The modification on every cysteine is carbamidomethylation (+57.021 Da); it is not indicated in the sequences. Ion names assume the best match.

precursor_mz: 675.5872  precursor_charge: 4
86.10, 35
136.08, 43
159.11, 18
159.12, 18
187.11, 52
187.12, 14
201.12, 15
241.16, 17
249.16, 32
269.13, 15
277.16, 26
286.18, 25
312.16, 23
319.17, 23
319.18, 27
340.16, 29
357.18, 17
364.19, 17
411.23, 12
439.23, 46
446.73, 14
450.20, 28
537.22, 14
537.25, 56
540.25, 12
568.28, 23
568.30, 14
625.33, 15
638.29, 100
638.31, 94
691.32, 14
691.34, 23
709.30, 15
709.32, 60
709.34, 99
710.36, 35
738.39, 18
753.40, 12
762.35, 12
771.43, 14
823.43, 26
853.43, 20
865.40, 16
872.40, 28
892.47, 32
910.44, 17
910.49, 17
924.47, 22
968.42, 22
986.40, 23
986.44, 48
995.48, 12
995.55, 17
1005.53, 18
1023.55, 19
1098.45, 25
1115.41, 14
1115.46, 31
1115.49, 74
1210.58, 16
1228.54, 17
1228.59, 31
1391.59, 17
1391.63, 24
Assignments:
- 319.17: y3 +GSR
- 537.25: y5 +SM
- 269.13: y5^2
- 638.29: y6 +T
- 709.34: y7 +A
- 872.40: y8 +Y
- 986.44: y9 +N
- 1115.49: y10 +E
- 1391.63: y12 +YL
- 187.11: b2 +SV
- 286.18: b3 +V
- 625.33: b8
- 853.43: b10 +VE
- 924.47: b11 +A
- 691.32: y7-H2O
- 968.42: y9-H2O
- 1098.45: y10-NH3
- 1210.58: y11-H2O
- 159.11: a2
- 249.16: int. IY-CO
- 277.16: int. IY
- 439.23: int. PGGGAV
- 450.20: int. NYAT
- 86.10: imm L/I
- 136.08: imm Y
Assignment: SVVPGGGAVEAALSIYLENYATSMGSR, probability 99%
Modified residues: none; Theoretical neutral mass: 2698.3272 Da; Precursor mass error: -2.8 ppm; Bonds covered: 13 of 26; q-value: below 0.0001; Taxon: Homo sapiens; Neutral mass: 2698.320 Da; Order not fixed by the main ion series: S1-V2, P4-A8, V9-E10, A12-I15, Y16-L17, S23-M24, G25-R27

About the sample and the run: Sample species: Homo sapiens. Experimental condition: material: induced pluripotent stem cells; strain: 32R1-P32. Cleaved with trypsin. What were the spectra measured on? TripleTOF 5600.